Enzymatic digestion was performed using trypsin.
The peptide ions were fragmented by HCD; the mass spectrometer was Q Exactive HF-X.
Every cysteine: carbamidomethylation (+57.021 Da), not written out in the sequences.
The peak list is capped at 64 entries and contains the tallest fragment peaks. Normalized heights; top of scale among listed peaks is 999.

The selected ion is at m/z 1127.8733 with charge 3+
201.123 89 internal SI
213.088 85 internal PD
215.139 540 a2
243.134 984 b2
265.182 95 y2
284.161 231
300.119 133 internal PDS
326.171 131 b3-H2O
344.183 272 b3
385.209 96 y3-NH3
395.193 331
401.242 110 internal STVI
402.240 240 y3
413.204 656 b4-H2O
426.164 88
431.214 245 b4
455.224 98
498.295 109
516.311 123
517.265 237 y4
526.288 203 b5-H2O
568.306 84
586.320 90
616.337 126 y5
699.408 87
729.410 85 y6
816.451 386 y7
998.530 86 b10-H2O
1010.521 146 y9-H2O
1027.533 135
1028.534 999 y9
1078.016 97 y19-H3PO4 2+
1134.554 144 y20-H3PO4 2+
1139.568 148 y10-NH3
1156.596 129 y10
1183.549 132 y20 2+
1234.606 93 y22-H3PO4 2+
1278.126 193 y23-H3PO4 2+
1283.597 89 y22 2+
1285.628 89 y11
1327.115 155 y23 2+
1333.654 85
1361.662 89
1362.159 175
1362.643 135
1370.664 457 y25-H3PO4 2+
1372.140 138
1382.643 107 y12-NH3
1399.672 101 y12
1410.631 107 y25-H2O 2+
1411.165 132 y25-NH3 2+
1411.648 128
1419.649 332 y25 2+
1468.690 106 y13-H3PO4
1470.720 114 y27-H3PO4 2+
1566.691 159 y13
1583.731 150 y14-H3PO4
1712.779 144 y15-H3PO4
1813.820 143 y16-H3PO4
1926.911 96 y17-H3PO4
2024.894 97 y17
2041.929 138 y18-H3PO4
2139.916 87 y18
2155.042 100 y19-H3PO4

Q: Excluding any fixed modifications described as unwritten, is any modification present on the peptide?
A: Yes. On the peptide: phosphorylation on S18 and a SILAC label on K30.

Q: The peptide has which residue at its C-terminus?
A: K (lysine).

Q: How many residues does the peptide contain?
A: The peptide has 30 residues.

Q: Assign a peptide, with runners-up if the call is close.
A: IETSIGQSTVIIDLTEDS[Phospho]NEQPDSLVDHNK[Label:2H(4)]
Probability: 98%

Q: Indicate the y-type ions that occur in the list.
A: y2, y3, y4, y5, y6, y7, y9, y10, y11, y12, y13, y17, y18, y20, y22, y23 and y25.

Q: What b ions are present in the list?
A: b2, b3 and b4.